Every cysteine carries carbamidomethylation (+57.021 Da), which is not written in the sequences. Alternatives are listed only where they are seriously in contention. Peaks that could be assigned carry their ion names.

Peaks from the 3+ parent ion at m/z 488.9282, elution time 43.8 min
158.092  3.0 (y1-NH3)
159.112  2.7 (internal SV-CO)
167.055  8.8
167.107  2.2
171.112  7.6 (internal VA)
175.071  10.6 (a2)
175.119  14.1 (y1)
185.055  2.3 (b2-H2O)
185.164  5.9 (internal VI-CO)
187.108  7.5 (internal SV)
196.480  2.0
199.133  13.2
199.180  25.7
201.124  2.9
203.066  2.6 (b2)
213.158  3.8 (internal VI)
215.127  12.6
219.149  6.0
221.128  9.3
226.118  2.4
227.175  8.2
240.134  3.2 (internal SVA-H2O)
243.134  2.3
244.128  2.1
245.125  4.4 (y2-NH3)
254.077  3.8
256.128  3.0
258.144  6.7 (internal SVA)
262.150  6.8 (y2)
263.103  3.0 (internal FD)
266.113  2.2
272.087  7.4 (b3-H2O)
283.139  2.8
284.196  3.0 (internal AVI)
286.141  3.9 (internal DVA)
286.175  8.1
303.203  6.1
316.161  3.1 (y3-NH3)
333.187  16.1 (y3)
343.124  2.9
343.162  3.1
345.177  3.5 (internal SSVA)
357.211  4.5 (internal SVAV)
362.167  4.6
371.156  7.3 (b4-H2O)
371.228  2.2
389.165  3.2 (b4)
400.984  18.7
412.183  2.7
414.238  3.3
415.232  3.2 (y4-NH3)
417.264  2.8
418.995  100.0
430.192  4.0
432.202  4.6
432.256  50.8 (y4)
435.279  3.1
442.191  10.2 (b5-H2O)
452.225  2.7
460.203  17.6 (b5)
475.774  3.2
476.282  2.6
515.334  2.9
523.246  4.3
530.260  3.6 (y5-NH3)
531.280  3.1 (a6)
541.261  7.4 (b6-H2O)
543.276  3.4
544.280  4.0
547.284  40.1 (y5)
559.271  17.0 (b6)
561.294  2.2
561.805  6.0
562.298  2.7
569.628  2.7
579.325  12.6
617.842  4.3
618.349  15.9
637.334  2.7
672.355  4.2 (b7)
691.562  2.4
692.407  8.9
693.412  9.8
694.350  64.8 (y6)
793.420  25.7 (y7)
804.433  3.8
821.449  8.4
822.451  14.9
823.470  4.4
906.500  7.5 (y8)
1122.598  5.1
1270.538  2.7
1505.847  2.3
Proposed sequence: DSSVAVIVFDVASR
Posterior probability: 99%
Modified residues: none
Calculated monoisotopic mass: 1463.7620 Da
Matched intensity: 49%
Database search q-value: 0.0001
Residues the ladder does not order: D1-S2, S3-V4

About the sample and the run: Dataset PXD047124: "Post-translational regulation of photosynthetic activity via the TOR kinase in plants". The sample was taken from Nicotiana benthamiana. Digestion enzyme: trypsin. Spectra were acquired by HCD fragmentation; the instrument was Q Exactive.